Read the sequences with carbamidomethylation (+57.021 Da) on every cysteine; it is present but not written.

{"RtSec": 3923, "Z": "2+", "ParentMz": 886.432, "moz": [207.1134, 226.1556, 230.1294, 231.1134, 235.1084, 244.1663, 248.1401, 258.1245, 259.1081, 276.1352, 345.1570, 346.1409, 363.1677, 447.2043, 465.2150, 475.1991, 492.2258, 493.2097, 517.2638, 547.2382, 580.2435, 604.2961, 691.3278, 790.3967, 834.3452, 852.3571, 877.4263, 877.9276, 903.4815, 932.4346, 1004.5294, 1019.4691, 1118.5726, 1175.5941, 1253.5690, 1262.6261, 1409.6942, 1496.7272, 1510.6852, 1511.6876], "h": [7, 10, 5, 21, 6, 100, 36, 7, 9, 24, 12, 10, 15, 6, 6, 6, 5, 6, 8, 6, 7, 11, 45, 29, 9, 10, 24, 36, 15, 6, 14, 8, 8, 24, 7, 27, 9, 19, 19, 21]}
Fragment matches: y2+ = 244.1663; y7+ = 691.3278; precursor-H2O++ 13C = 877.9276; a2+ = 248.1401; y8+ = 790.3967; y13+ = 1262.6261; precursor-H2O++ = 877.4263; b2+ = 276.1352; y12+ = 1175.5941; b15-H2O+ 13C = 1511.6876; b15-H2O+ = 1510.6852; y15+ = 1496.7272; y9+ = 903.4815; b3+ = 363.1677; y10+ = 1004.5294; b3-H2O+ = 345.1570; y6+ = 604.2961; b8-NH3+ = 852.3571; b3-NH3+ = 346.1409; y2-H2O+ = 226.1556; y14+ = 1409.6942; b2-NH3+ = 259.1081; y5+ = 517.2638; y11+ = 1118.5726; b2-H2O+ = 258.1245; internal FS-CO = 207.1134; b5-NH3+ = 580.2435; internal FS = 235.1084; b4-NH3+ = 493.2097; b4-H2O+ = 492.2258
Candidate: QFSFSGNTLVSSSADPK
Probability: 0.99
Other contenders: none
Modified residues: none
Molecular formula: C77H118N20O28
Theoretical neutral mass: 1770.8424 Da
Matched intensity: 88%
Backbone bonds with an ion: 12 of 16
Measured neutral mass: 1770.849 Da
Residues the ladder does not order: Q1-F2, S13-D15, P16-K17

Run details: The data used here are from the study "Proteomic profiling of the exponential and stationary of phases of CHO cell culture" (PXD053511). Species: Cricetulus griseus. The sample: strain: CHO-K1GS (non-antibody producing); material: cell pellet; medium: CD FortiCHO with 4 mM L-glutamine; treatment: cycloheximide before harvest; dose: 100 µg/ml for 5 min; time: 96 h (exponential phase). The enzyme used for digestion was trypsin. Data were collected with HCD fragmentation on Orbitrap Eclipse.